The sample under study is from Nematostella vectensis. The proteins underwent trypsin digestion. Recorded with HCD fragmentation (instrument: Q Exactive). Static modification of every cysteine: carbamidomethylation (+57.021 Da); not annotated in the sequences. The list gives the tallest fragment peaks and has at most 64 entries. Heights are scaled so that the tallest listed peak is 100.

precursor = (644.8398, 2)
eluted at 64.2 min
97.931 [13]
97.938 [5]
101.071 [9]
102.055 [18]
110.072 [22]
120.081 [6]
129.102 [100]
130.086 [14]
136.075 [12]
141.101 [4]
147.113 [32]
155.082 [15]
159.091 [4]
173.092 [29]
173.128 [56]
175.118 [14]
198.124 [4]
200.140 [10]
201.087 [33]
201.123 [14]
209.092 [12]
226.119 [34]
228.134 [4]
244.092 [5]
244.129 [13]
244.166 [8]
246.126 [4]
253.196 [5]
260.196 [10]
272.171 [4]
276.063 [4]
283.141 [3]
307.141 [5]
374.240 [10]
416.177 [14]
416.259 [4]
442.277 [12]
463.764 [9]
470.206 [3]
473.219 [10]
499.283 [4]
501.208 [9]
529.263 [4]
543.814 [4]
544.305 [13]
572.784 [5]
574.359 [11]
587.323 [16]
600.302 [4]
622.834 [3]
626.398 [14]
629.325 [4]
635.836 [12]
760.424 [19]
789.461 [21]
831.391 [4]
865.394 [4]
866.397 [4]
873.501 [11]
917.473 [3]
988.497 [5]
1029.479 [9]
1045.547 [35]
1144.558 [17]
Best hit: DKGDIADSINIK (confidence 99%)
Modifications: none
Chemical formula: C54H93N15O21
Calculated mass: 1287.6670 Da
Share of listed intensity explained: 43%
Backbone bonds with an ion: 9 of 11
Protein: Cullin-5 (NEMVEDRAFT_v1g244232, A7SC24)
Location: 523-534
Annotated peaks: 129.102 is y1-H2O, 130.086 is y1-NH3, 147.113 is y1, 226.119 is b2-H2O, 244.129 is b2, 260.196 is y2, 283.141 is b3-H2O, 374.240 is y3, 416.177 is b4, 529.263 is b5, 574.359 is y5, 587.323 is y11²⁺, 600.302 is b6, 635.836 is p-H2O²⁺, 760.424 is y7, 873.501 is y8, 1029.479 is b10, 1045.547 is y10